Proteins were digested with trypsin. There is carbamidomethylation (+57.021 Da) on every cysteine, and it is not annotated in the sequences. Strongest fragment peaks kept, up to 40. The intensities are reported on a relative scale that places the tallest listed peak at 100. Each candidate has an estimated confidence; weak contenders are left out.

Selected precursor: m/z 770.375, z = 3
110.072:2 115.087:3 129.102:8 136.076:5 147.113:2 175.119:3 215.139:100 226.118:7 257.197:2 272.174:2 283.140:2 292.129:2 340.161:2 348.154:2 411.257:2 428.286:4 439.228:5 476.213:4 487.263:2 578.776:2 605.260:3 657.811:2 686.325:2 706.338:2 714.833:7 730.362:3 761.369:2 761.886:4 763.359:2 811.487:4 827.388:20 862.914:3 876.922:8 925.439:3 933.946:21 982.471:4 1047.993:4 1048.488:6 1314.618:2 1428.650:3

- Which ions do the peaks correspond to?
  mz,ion
215.139,y2 +PV
257.197,b2 +KK
129.102,b2^2
578.776,b11^2
1314.618,b13 +SA
657.811,b13^2
686.325,b14^2 +G
1428.650,b15 +G
714.833,b15^2
763.359,b16^2 +P
827.388,b17^2 +Q
876.922,b18^2 +V
933.946,b19^2 +N
982.471,b20^2 +P
1047.993,b21^2 +M
925.439,b19-NH3^2
226.118,internal PQ
283.140,internal GPQ
340.161,internal GGPQ
439.228,internal PQVN
1048.488,b21^2 iso1

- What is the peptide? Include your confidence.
  KKPSEGEEEAASAGGPQVNPMPV, probability 0.99

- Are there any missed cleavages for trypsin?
  The missed-cleavage count is 1, with no cut after K1.

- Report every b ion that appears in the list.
  b2, b11, b13, b14, b15, b16, b17, b18, b19, b20 and b21.

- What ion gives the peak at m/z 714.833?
  The ion observed at m/z 714.833 is b15^2. It represents the first 15 residues (KKPSEGEEEAASAGG), charge 2+.

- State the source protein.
  Cytochrome b-245 light chain (Cyba, Q61462), residues 165 to 187.